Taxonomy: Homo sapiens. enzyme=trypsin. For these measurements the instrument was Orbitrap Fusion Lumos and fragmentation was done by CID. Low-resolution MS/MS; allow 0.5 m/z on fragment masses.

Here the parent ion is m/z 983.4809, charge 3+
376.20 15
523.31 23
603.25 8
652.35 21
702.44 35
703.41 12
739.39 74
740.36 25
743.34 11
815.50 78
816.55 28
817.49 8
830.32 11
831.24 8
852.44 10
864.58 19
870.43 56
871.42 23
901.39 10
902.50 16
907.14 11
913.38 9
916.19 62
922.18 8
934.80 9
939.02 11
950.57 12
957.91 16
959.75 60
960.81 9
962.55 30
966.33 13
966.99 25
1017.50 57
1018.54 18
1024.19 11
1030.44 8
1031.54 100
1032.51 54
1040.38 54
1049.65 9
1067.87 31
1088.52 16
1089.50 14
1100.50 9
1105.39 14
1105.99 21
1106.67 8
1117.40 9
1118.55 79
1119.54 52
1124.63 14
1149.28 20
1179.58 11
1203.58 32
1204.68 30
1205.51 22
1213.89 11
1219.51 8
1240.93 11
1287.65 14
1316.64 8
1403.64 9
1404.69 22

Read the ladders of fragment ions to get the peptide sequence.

The precursor appears at m/z 983.4809 with charge 3+; its neutral mass is 2947.421 Da.

y ladder as read from the C-terminus, with water plus a proton (19.018) as the base:
y1 376.20: +357.18 = K(+229.16)
y2 523.31: +147.11 = a gap consistent with F, or M(+15.99)
y3 652.35: +129.04 = E
y4 739.39: +87.04 = S
y5 870.43: +131.04 = M
y6 1017.50: +147.07 = F
y7 1088.52: +71.02 = A
y8 1203.58: +115.06 = D
y9 1316.64: +113.06 = L/I
y10 1403.64: +87.00 = S
Step from the last y ion to MH+: 1544.79 = residues left unassigned

For the b series, read from the N-terminus and start from a proton (1.007):
b(n) 603.25: +602.24 = residues left unassigned
b(n) 702.44: +99.19 = V
b(n) 815.50: +113.06 = L/I
b(n) 902.50: +87.00 = S
b(n) 1031.54: +129.04 = E
b(n) 1118.55: +87.01 = S

The complement of y 1403.64 lies 427.25 from b 1118.55: residues left unassigned

The steps fix [gap 602.24]VLSES[gap 427.25]SLDAFMSE[gap 147.11]K[TMT6plex], where a mass stands for residues that they leave open. I and L are not distinguished.

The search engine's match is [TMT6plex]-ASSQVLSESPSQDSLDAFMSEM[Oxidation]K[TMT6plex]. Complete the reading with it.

The gap of 602.24 is [TMT6plex]-ASSQ, calculated 602.323.
The gap of 427.25 is PSQD, calculated 427.170.
The gap of 147.11 is M[Oxidation], calculated 147.035.
The whole peptide comes to 2947.420 Da, against 2947.421 measured.

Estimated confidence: 0.99
Annotated peaks: b8 at 1031.54 | b9 at 1118.55 | b6 at 815.50 | y4 at 739.39 | y14(2+) at 916.19 | y15(2+) at 959.75 | y6 at 1017.50 | y5 at 870.43 | b18(2+) at 1040.38 | b8 M+1 at 1032.51 | b9 M+1 at 1119.54 | b5 at 702.44 | y8 at 1203.58 | y17(2+) at 1067.87 | y8 M+1 at 1204.68 | b6 M+1 at 816.55 | y4 M+1 at 740.36 | y2 at 523.31 | y5 M+1 at 871.42 | b19(2+) at 1105.99 | y3 at 652.35 | b20(2+) at 1149.28 | b15-H2O(2+) at 864.58 | y6 M+1 at 1018.54 | b7 at 902.50 | y7 at 1088.52 | y1 at 376.20 | b17(2+) at 966.33 | y15-H2O(2+) at 950.57 | b5 M+1 at 703.41 | y16(2+) at 1024.19 | b21(2+) at 1213.89 | y5-H2O at 852.44 | y10 at 1403.64 | b9-H2O at 1100.50 | b4 at 603.25 | b16-H2O(2+) at 922.18 | y9 at 1316.64